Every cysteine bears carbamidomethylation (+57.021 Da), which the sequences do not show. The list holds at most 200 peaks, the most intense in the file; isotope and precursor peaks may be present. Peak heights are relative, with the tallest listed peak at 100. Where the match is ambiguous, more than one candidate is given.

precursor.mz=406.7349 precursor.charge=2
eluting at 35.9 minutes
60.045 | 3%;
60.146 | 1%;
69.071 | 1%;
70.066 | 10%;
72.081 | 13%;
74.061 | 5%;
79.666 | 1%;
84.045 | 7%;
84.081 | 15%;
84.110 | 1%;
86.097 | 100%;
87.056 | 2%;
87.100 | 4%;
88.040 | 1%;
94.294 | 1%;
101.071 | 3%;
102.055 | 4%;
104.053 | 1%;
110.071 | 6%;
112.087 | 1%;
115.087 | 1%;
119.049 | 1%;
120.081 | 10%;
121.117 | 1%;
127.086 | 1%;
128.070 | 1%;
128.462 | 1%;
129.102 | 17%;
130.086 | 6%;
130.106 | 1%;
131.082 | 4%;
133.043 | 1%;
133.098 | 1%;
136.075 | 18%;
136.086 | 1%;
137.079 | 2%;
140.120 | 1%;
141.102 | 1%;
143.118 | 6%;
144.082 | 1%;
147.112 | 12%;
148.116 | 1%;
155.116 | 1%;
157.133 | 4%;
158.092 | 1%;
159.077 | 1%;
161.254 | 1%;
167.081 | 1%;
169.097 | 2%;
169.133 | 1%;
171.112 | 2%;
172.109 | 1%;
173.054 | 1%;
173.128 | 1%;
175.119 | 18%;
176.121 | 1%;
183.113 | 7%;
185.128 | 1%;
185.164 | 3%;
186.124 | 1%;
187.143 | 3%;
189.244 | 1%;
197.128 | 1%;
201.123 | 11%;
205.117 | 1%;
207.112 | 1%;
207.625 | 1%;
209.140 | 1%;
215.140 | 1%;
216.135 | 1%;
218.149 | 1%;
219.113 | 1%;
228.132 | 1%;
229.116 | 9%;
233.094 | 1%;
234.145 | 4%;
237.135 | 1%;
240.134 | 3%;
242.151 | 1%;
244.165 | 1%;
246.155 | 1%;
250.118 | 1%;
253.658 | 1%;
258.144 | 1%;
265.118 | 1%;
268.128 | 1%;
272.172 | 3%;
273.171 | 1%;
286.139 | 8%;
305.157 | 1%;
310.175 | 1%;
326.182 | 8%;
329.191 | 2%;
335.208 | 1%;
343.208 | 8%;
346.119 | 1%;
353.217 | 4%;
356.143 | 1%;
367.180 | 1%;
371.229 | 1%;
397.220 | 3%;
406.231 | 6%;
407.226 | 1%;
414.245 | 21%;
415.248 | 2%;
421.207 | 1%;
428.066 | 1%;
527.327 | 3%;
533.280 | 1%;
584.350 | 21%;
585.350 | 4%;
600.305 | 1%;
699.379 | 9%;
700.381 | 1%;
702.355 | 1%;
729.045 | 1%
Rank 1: LDGIAPAR
Confidence in the match: almost certain
Modifications: none; Chemical formula: C35H61N11O11; Error: +0.1 ppm; Share of listed intensity explained: 57%
Ion assignments:
ion	m/z
y1	175.119
y2	246.155
y3	343.208
y4	414.245
y4++	207.625
y5	527.327
y6	584.350
y7	699.379
b2	229.116
b3	286.139
y1-NH3	158.092
y3-NH3	326.182
y4-NH3	397.220
b3-H2O	268.128
a2	201.123
a3	258.144
int. AP-CO	141.102
int. GI-CO	143.118
int. IA-CO	157.133
int. AP	169.097
int. GI	171.112
int. DG	173.054
int. IA	185.128
int. APA	240.134
int. GIA	242.151
int. IAPA	353.217
Imm-P	70.066
Imm-L/I	86.097
Imm-D	88.040
Imm-R-NH3	112.087
Imm-L/I 13C	87.100
y1 13C	176.121
y4 13C	415.248
y6 13C	585.350
y7 13C	700.381

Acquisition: The peptides result from digestion with trypsin. Data were collected on Q Exactive HF.